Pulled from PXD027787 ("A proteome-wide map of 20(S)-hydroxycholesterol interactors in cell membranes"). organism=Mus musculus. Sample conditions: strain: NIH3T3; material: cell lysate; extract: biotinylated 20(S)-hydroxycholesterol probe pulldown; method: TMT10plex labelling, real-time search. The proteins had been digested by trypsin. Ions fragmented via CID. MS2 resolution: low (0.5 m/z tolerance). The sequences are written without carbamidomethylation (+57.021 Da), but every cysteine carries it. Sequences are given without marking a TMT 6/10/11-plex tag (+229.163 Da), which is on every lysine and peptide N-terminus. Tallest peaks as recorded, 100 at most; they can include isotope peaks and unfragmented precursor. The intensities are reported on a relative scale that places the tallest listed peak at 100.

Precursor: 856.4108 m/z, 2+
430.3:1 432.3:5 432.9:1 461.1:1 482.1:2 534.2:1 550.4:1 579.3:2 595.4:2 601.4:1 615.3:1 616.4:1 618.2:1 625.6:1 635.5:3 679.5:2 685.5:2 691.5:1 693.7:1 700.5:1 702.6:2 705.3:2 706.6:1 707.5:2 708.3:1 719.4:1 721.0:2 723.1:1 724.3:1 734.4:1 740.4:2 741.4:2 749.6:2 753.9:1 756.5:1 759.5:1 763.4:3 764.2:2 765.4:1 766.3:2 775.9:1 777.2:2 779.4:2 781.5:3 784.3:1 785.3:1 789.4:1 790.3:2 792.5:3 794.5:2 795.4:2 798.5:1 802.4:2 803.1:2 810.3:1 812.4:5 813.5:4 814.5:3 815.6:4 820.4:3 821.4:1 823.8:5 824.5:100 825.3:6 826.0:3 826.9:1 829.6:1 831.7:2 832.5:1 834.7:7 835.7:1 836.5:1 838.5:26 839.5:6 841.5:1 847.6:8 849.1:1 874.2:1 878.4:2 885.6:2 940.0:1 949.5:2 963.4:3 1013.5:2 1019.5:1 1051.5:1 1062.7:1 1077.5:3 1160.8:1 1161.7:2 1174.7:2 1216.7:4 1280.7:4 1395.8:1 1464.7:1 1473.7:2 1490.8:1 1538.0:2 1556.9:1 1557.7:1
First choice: SDM(ox)AVEAGAPYAER
Confidence: 90%
Molecular formula: C69[13C]4H115N18[15N]O26S
Precursor error: -0.9 ppm
Bond coverage: 5 of 13
Protein: Immunoglobulin superfamily member 8 (Igsf8, Q8R366)
Residues: 222-235
Protein's organism: Mus musculus
Measured neutral mass: 1710.807 Da
Residues the ladder does not order: S1-D2, M3-V5, G8-A9, P10-R14
Annotation:
* 847.6 = p-H2O++
* 432.3 = b2
* 1280.7 = y12
* 763.4 = y7
* 963.4 = y9
* 635.5 = y5
* 1077.5 = b9
* 749.6 = b5
* 878.4 = b6